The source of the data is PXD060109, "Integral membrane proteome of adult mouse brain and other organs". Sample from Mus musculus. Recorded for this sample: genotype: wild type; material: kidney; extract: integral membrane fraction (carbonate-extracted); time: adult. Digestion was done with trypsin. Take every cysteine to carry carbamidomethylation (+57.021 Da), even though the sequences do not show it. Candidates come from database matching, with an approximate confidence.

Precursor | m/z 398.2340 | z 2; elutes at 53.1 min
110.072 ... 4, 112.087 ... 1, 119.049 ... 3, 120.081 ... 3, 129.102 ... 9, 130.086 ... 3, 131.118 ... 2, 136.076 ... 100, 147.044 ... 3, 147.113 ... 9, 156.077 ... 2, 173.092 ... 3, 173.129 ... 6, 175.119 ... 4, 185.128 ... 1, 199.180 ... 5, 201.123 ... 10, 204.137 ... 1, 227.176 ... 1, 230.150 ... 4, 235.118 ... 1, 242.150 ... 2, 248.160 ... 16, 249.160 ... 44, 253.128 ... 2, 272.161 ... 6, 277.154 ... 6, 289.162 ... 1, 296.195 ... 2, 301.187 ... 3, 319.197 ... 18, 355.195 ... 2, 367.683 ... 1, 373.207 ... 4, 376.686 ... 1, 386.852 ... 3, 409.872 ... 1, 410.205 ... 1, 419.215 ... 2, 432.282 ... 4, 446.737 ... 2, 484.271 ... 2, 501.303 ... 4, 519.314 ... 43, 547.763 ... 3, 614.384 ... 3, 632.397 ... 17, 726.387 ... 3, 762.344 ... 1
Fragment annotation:
147.113 → y1 +K
248.160 → y2 +T
319.197 → y3 +A
432.282 → y4 +I
519.314 → y5 +S
632.397 → y6 +L
277.154 → b2 +YL
129.102 → y1-H2O
130.086 → y1-NH3
230.150 → y2-H2O
301.187 → y3-H2O
501.303 → y5-H2O
614.384 → y6-H2O
249.160 → a2
173.092 → int(AT)
173.129 → int(LS-CO)
185.128 → int(IA)
201.123 → int(LS)
272.161 → int(SIA)
373.207 → int(SIAT)
136.076 → imm(Y)
Peptide candidates:
1) YLSIATK | 99%
PTMs: none | Elemental formula: C37H62N8O11 | Calculated mass: 794.4538 Da | Bonds covered: 6 of 6 | Organism: Mus musculus | Precursor neutral mass: 794.453 Da | Stretches of unproven order: none